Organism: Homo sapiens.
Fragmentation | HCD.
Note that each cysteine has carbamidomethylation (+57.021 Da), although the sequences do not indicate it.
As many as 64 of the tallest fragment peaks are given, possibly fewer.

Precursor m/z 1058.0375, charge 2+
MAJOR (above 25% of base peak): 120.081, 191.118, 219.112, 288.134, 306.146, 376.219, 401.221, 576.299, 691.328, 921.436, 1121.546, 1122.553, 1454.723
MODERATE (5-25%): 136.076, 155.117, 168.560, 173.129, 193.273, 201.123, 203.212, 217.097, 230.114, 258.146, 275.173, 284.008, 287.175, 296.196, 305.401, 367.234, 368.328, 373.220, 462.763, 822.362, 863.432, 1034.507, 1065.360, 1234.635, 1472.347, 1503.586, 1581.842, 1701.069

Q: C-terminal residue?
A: Lysine, K.

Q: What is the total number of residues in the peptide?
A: Number of residues: 19.

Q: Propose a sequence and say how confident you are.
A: AFSLIEGYISIVMDAETQK
Certainty: firm

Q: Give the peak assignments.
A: 288.13 b3-H2O, 120.08 immonium F, 306.15 b3, 576.30 y5, 1122.55 y10 iso1, 191.12 a2, 1121.55 y10, 921.44 y8, 376.22 y3, 691.33 y6, 219.11 b2, 1454.72 y13, 401.22 b4-H2O, 822.36 y7, 1234.64 y11, 1034.51 y9, 136.08 immonium Y, 230.11 int. TQ, 863.43 b8-H2O, 275.17 y2, 173.13 int. SL-CO, 258.15 y2-NH3, 201.12 int. SL

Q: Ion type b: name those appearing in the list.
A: b2 and b3.

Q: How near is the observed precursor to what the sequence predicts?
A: m/z calculated: 1058.0376. Resulting error: -0.1 ppm.

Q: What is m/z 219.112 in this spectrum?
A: The identity of the m/z 219.112 peak is b2: the first 2 residues (AF), charge 1+.